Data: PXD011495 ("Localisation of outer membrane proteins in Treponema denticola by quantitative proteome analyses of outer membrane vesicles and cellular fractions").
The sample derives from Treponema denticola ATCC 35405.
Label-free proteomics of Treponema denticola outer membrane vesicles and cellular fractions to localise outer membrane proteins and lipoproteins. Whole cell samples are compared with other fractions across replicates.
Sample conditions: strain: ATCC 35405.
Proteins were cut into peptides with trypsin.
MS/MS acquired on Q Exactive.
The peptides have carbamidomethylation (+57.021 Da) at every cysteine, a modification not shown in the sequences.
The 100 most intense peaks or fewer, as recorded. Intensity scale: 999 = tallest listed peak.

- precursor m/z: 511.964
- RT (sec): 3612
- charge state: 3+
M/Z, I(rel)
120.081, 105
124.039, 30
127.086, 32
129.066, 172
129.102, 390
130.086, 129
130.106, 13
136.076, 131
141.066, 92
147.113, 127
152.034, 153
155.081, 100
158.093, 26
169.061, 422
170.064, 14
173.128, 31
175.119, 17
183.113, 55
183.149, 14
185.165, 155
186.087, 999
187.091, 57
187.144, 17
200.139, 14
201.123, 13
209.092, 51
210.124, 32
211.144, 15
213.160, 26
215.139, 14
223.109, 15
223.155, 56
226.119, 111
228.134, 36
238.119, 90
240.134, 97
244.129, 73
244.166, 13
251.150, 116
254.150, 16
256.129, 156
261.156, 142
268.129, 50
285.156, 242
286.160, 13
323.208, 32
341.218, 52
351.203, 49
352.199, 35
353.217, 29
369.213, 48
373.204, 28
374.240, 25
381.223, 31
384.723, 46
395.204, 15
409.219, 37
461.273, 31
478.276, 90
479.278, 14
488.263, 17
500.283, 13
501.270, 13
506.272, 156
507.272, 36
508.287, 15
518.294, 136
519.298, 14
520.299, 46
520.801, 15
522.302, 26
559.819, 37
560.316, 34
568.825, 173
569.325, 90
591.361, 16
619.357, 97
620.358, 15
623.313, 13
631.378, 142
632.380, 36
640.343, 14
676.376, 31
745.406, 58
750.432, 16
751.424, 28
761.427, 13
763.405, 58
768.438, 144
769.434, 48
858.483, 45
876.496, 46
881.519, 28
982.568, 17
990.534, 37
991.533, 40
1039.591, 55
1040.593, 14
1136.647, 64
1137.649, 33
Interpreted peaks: y1 = 147.113 | y2 = 261.156 | y3 = 374.240 | y4 = 461.273 | y5 = 518.294 | y6 = 631.378 | y7 = 768.438 | y7 2+ = 384.723 | y8 = 881.519 | y9 = 982.568 | y10 = 1039.591 | y10 2+ = 520.299 | y11 = 1136.647 | y11 2+ = 568.825 | b2 = 186.087 | b3 = 285.156 | y1-H2O = 129.102 | y1-NH3 = 130.086 | y2-NH3 = 244.129 | y5-H2O = 500.283 | y5-NH3 = 501.270 | y7-H2O = 750.432 | y11-H2O 2+ = 559.819 | b2-NH3 = 169.061 | b3-NH3 = 268.129 | a2 = 158.093 | PG-CO internal = 127.086 | PG internal = 155.081 | SL-CO internal = 173.128 | SL-H2O internal = 183.113 | IP-CO internal = 183.149 | VI-CO internal = 185.165 | TL-CO internal = 187.144 | QV-CO internal = 200.139 | SL internal = 201.123 | IP internal = 211.144 | VI internal = 213.160 | TL internal = 215.139 | LH-CO internal = 223.155 | QV internal = 228.134 | PGT-H2O internal = 238.119 | LH internal = 251.150 | PGT internal = 256.129 | QVI internal = 341.218 | TLH internal = 352.199 | IPGT internal = 369.213 | HLGS internal = 395.204 | GTLH internal = 409.219 | PGTLH internal = 506.272 | PGTLHL internal = 619.357 | y1-H2O iso1 = 130.106 | b2-NH3 iso1 = 170.064 | b2 iso1 = 187.091 | b3 iso1 = 286.160 | PGTLH internal iso1 = 507.272 | y5 iso1 = 519.298 | y10 2+ iso1 = 520.801 | y11-H2O 2+ iso1 = 560.316 | y11 2+ iso1 = 569.325 | PGTLHL internal iso1 = 620.358 | y6 iso1 = 632.380 | y7 iso1 = 769.434 | y10 iso1 = 1040.593 | y11 iso1 = 1137.649
Peptide: GQVIPGTLHLGSLNK - 0.99
PTMs: none; Formula: C68H116N20O20; Calculated mass: 1532.8675 Da; Matched intensity: 75%; Bond coverage: 13 of 14; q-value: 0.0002; Residues whose order the peaks leave open: G1-Q2